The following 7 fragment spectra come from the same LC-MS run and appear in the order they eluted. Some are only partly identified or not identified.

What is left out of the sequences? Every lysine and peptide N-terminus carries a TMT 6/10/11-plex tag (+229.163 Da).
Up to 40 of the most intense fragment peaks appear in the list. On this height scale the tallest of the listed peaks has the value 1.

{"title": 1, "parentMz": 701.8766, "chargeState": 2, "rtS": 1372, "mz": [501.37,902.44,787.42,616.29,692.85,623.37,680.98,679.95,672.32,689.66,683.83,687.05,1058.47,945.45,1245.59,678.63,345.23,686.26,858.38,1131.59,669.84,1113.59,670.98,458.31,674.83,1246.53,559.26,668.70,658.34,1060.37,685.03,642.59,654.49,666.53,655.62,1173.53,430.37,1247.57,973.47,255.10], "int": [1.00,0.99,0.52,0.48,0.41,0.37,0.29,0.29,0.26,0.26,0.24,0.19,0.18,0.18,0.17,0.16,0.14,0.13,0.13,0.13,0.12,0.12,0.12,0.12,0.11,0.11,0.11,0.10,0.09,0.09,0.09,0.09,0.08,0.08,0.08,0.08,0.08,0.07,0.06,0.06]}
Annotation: y5 at 501.37, y6 +D at 616.29, y9 +TLD at 945.45, y10 +I at 1058.47, b1 +N(deam) at 345.23, b2 +I at 458.31, b3 +T at 559.26, b4 +L at 672.32, b5 +D at 787.42, b6 +D at 902.44, b7 +A at 973.47, b9 +SA at 1131.59, y2-17 at 255.10, b4-18 at 654.49, b9-18 at 1113.59, p-18^2 at 692.85
Putative IDs:
* N(deam)ITLDDASAPR 0.99
Modifications: deamidation on N1
Calculated monoisotopic mass: 1401.7303 Da
Species: Homo sapiens
Order not fixed by the main ion series: S8-A9, P10-R11

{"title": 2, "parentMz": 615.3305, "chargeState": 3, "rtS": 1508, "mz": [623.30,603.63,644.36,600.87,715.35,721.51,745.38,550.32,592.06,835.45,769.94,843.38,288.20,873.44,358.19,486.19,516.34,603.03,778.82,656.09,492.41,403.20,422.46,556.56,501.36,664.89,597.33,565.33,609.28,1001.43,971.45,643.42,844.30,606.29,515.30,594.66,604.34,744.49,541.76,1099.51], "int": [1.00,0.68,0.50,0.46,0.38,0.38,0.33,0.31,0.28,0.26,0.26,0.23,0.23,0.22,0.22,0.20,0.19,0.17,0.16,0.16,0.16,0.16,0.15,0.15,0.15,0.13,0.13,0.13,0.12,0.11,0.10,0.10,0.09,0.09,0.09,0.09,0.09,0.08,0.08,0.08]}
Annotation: y2 +LR at 288.20, y3 +N(deam) at 403.20, y4 +L at 516.34, y6 +TQ at 745.38, y7 +Q at 873.44, y8 +Q at 1001.43, y8^2 at 501.36, y9^2 +Q at 565.33, b5 at 715.35, b5^2 at 358.19, b6 +Q at 843.38, b7 +Q at 971.45, b7^2 at 486.19, b8 +Q at 1099.51, b8^2 at 550.32, b10^2 +TQ at 664.89, b11^2 +L at 721.51, b12^2 +N(deam) at 778.82, b13^2 +L at 835.45, y8-18^2 at 492.41, b12-18^2 at 769.94, y10^2 or b9^2 at 600.87, y5 or b4 at 644.36, p-18^3 at 609.28, b6+i at 844.30
Putative IDs:
* EDGLAQQQTQLN(deam)LR 0.98
Modifications: deamidation on N12
Calculated monoisotopic mass: 1842.9638 Da
Species: Homo sapiens
Order not fixed by the main ion series: E1-A5, T9-Q10

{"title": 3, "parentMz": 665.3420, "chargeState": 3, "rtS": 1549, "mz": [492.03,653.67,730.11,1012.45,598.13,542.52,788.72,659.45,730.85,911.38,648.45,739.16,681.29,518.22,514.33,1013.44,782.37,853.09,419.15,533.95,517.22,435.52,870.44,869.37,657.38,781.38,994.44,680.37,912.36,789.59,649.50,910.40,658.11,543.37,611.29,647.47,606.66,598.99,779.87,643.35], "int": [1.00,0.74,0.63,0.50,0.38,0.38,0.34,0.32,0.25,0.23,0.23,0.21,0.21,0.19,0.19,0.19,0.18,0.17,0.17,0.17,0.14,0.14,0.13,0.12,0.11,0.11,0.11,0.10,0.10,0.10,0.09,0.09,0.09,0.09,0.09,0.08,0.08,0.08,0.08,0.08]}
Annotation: y3 +Q(deam)DR at 419.15, y4 +V at 518.22, y5 +Y at 681.29, y6 +T at 782.37, y7 +E at 911.38, y8 +T at 1012.45, b3 +VAN at 514.33, b7 at 869.37, b8^2 +L at 492.03, b9^2 +T at 542.52, b11^2 +ET at 657.38, b12^2 +Y at 739.16, b13^2 +V at 788.72, b14^2 +Q(deam) at 853.09, b15^2 +D at 910.40, y8-18 at 994.44, b5-18 at 680.37, b12-18^2 at 730.11, b4 or y10-18^2 at 611.29, p-18^3 at 659.45, y7+i at 912.36, y8+i at 1013.44
Putative IDs:
* VANPSGNLTETYVQ(deam)DR 0.98
Modifications: deamidation on Q14
Calculated monoisotopic mass: 1992.9955 Da
Species: Homo sapiens
Order not fixed by the main ion series: V1-N3, P4-N7

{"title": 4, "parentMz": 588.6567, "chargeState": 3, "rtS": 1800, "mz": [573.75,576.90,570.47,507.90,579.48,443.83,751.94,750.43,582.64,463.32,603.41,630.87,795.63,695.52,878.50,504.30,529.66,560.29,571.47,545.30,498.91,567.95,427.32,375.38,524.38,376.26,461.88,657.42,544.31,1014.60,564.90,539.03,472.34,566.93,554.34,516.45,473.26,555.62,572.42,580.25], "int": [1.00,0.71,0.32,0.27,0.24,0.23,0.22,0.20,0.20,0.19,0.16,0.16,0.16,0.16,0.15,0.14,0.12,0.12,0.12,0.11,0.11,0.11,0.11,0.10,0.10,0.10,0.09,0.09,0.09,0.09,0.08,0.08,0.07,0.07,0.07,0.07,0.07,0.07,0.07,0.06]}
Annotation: y3 +ISR at 375.38, y4 +E at 504.30, y5 +V at 603.41, y6 +F at 750.43, y8 +GA at 878.50, y10^2 +QT at 554.34, b4 at 657.42, b7^2 +QTG at 472.34, b8 +A at 1014.60, b8^2 at 507.90, b10^2 +FV at 630.87, b11^2 +E at 695.52, b12^2 +I at 751.94, b13^2 +S at 795.63, y10-18^2 at 545.30, b7-18^2 at 463.32, b8-18^2 at 498.91, p-18^3 at 582.64
Putative IDs:
* AIN(deam)QQTGAFVEISR 0.80
* AINQ(deam)QTGAFVEISR 0.15
Species: Homo sapiens

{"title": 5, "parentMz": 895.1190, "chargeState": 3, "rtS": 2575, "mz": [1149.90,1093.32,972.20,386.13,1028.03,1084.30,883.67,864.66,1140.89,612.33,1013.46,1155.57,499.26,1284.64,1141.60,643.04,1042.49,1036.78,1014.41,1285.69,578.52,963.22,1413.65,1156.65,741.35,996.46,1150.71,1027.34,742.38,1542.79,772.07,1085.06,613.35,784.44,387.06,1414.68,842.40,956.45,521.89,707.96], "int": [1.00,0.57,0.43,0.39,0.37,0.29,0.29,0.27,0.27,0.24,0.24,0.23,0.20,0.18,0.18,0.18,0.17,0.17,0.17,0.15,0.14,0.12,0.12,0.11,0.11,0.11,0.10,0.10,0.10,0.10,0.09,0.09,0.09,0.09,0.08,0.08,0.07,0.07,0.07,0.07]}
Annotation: y3 +ND(-h2o)R at 386.13, y4 +I at 499.26, y5 +L at 612.33, y6 +E at 741.35, y7 +T at 842.40, y8 +N at 956.45, y9 +G at 1013.46, y10 +Q at 1141.60, b5 at 784.44, b7 +EE at 1042.49, b7^2 at 521.89, b8 +L at 1155.57, b8^2 at 578.52, b9 +E at 1284.64, b9^2 at 643.04, b10 +E at 1413.65, b11 +E at 1542.79, b11^2 at 772.07, b13^2 +QG at 864.66, b15^2 +NT at 972.20, b16^2 +E at 1036.78, b17^2 +L at 1093.32, b18^2 +I at 1149.90, y9-17 at 996.46, b15-18^2 at 963.22, y3+i at 387.06, y5+i at 613.35, y9+i at 1014.41, b8+i at 1156.65, b9+i at 1285.69, b10+i at 1414.68
Putative IDs:
* IAQLEEELEEEQGNTELIND(-h2o)R 0.80
* anything else 0.20

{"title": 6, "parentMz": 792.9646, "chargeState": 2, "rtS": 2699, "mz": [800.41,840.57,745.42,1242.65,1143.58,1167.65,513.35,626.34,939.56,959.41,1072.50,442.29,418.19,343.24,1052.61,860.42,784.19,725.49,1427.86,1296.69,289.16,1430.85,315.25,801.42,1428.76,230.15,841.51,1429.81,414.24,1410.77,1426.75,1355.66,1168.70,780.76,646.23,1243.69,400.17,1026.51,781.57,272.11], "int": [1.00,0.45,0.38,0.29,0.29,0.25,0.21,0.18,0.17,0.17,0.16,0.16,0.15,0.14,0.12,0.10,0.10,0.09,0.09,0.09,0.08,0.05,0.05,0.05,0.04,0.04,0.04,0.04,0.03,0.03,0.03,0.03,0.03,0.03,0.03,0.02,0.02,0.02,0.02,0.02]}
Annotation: y2 +NR at 289.16, y3 +Q(deam) at 418.19, y5 +ID at 646.23, y6 +V at 745.42, y7 +D at 860.42, y8 +V at 959.41, y9 +I at 1072.50, y10 +A at 1143.58, y11 +V at 1242.65, b1 +L at 343.24, b2 +V at 442.29, b3 +A at 513.35, b4 +I at 626.34, b5 +V at 725.49, b6 +D at 840.57, b7 +V at 939.56, b8 +I at 1052.61, b9 +D at 1167.65, b10 +Q(deam) at 1296.69, b11 +N at 1410.77, y2-17 at 272.11, y3-18 at 400.17, a1 at 315.25, a2 at 414.24, p-18^2 at 784.19, b6+i at 841.51, b9+i at 1168.70, y11+i at 1243.69
Putative IDs:
* LVAIVDVIDQ(deam)NR 0.98
Modifications: deamidation on Q10
Calculated monoisotopic mass: 1583.9086 Da
Species: Homo sapiens
Order not fixed by the main ion series: none

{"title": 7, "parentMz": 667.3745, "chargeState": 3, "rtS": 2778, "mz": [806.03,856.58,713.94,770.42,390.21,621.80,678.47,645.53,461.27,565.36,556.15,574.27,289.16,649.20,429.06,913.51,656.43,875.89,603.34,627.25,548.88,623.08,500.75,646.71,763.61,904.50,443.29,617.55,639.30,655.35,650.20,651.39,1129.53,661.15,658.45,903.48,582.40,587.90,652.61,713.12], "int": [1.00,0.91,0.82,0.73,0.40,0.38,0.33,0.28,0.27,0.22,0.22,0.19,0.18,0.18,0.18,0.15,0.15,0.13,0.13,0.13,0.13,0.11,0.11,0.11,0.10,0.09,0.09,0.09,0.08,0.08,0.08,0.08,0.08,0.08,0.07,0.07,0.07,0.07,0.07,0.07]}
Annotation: y3 +GGR at 289.16, y4 +T at 390.21, y5 +A at 461.27, y6 +I at 574.27, y10^2 at 500.75, b8 at 1129.53, b8^2 at 565.36, b10^2 +LI at 678.47, b11^2 +A at 713.94, b12^2 +I at 770.42, b13^2 +A at 806.03, b14^2 +T at 856.58, b16^2 +GG at 913.51, y5-18 at 443.29, b15-18^2 at 875.89, b16-18^2 at 904.50, b9^2 or y12^2 at 621.80
Putative IDs:
* W(diox)VGGPEIELIAIATGGR 0.70
* anything else 0.30

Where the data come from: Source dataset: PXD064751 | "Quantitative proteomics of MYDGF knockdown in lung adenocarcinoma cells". Organism of origin: Homo sapiens. The protease used was trypsin. Fragmentation by CID; spectra measured on Orbitrap Fusion Lumos. Low-resolution MS/MS; allow 0.5 m/z on fragment masses.